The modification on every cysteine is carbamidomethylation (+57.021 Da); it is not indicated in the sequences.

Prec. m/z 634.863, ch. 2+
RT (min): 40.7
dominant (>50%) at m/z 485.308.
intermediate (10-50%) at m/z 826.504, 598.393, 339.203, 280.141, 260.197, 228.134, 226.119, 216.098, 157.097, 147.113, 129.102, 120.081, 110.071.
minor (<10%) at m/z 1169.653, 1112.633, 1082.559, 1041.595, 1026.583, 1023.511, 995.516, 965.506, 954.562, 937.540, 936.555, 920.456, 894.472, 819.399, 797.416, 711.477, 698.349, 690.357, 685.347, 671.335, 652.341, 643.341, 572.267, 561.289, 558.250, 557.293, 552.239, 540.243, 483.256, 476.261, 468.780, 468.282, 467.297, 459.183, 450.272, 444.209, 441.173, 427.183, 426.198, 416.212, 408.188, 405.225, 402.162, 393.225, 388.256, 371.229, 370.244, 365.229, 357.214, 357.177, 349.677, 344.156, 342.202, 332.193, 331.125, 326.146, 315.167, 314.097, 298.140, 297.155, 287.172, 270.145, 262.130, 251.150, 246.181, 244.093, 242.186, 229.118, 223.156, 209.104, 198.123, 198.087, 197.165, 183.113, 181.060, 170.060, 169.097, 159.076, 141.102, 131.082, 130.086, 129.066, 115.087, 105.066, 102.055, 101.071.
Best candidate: VGASQDIIPQLK - 99%
Modified residues: none | Elemental formula: C56H97N15O18 | Matched intensity: 68% | Backbone bonds with an ion: 11 of 11 | Source protein: Catechol O-methyltransferase (COMT, P21964) | Organism: Homo sapiens
Labelled peaks:
m/z 101.071: immonium Q
m/z 129.066: int GA
m/z 129.102: a2
m/z 130.086: y1-NH3
m/z 131.082: int AS-CO
m/z 147.113: y1
m/z 157.097: b2
m/z 159.076: int AS
m/z 198.087: int SQ-H2O
m/z 198.123: int PQ-CO
m/z 216.098: int SQ
m/z 226.119: int PQ
m/z 228.134: b3
m/z 229.118: int DI
m/z 242.186: y2-H2O
m/z 244.093: int QD
m/z 260.197: y2
m/z 287.172: a4
m/z 297.155: b4-H2O
m/z 315.167: b4
m/z 331.125: int SQD
m/z 339.203: int IPQ
m/z 342.202: int DII
m/z 344.156: int GASQ
m/z 357.177: int QDI
m/z 370.244: y3-H2O
m/z 371.229: y3-NH3
m/z 388.256: y3
m/z 402.162: int ASQD
m/z 426.198: b5-NH3
m/z 444.209: int SQDI
m/z 467.297: y4-H2O
m/z 468.282: y4-NH3
m/z 468.780: y8-H2O^2
m/z 485.308: y4
m/z 540.243: b6-H2O
m/z 558.250: b6
m/z 598.393: y5
m/z 643.341: a7
m/z 671.335: b7
m/z 711.477: y6
m/z 826.504: y7
m/z 936.555: y8-H2O
m/z 937.540: y8-NH3
m/z 954.562: y8
m/z 1041.595: y9
m/z 1112.633: y10
m/z 1169.653: y11

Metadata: The biological material was derived from Homo sapiens. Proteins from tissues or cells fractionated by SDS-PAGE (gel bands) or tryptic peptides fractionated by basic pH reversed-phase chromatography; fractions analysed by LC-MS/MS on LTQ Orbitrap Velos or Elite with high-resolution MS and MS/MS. Experimental condition: clinical group: histologically normal; time: adult; material: liver; extract: basic reversed-phase peptide fractionation; method: basic reversed-phase fractionation, LTQ Orbitrap Velos; fraction: 25. Fragmented by HCD.